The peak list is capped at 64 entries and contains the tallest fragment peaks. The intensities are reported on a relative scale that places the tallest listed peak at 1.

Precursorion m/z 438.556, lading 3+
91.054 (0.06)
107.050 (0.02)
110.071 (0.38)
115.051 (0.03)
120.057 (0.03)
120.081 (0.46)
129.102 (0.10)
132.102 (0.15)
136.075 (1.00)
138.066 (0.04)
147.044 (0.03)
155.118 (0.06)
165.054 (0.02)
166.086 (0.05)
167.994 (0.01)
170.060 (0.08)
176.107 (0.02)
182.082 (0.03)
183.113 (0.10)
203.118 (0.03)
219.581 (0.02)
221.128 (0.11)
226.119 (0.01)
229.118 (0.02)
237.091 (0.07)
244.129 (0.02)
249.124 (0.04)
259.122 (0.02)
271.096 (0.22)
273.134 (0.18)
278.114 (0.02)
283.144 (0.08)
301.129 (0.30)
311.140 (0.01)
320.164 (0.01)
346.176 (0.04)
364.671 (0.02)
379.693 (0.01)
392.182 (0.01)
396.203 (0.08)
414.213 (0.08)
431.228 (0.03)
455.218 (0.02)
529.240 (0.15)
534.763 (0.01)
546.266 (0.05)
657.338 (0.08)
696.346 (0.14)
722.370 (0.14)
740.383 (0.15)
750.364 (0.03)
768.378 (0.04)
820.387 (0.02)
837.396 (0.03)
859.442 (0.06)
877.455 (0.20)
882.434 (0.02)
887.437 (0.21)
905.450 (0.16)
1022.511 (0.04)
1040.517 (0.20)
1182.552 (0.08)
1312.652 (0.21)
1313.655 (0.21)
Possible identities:
1) HYLDKTFYNL - confident
Mods: none
Formula: C63H88N14O17
Bonds covered: 8 of 9
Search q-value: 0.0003
Protein's organism: Homo sapiens
Stretches of unproven order: H1-Y2
Peak identities:
mz,ion
110.071,Imm-H
120.081,Imm-F
132.102,y1+
136.075,Imm-Y
221.128,int. TF-CO
229.118,y2-NH3+
244.129,int. DK
249.124,int. TF
273.134,a2+
278.114,int. YN
283.144,int. FY-CO
301.129,b2+
311.140,int. FY
320.164,b5-H2O++
379.693,b6++
392.182,y3-NH3+
396.203,b3-H2O+
414.213,b3+
529.240,b4+
534.763,b8++
657.338,b5+
877.455,a7+
882.434,y7-H2O+
887.437,b7-H2O+
905.450,b7+
1182.552,b9+
1313.655,prec+

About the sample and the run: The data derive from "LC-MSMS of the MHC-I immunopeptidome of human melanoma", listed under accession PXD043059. Sampled organism(s): Homo sapiens. Experimental condition: extract: MHC class I immunoprecipitated peptides. Undigested sample; no protease applied. The spectra were recorded on orbitrap.